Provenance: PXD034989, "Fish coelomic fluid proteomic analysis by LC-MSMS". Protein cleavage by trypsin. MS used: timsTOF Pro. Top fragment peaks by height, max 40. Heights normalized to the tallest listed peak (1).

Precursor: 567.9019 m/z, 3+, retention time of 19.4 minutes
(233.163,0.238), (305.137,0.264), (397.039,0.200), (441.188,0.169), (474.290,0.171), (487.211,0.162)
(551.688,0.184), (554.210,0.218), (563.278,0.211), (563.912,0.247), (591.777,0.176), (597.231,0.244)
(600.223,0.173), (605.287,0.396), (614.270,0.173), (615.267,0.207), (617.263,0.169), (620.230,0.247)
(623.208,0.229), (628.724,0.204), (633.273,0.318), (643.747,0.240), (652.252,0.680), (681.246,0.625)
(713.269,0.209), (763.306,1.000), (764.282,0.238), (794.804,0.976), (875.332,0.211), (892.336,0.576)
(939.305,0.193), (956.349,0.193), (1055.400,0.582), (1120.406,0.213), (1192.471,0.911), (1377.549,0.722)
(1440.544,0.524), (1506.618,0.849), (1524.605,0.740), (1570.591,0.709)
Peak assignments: 681.246 y_5; 956.349 y_7 +QM[Oxidation]; 628.724 y_9++ +HY; 794.804 y_12++ +FGQ; 764.282 b_12++; 892.336 y_7-CH4SO; 939.305 y_7-NH3; 1055.400 y_8-CH4SO; 551.688 y_8-NH3++; 620.230 y_9-NH3++; 1524.605 y_12-CH4SO; 1570.591 y_12-H2O; 233.163 a_2
Peptide call: IFGQHYQM[Oxidation]GC[Carbamidomethyl]EC[Carbamidomethyl]R
ID confidence: 90%
Not ruled out: n/a
Mods: oxidation on M8, carbamidomethylation on C10 and carbamidomethylation on C12 | Theoretical neutral mass: 1700.6858 Da | Intensity explained: 38% | Backbone bonds with an ion: 5 of 12 | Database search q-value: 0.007 | Neutral mass: 1700.684 Da | Residues whose order the peaks leave open: F2-Q4, H5-Y6, Q7-M8, G9-C12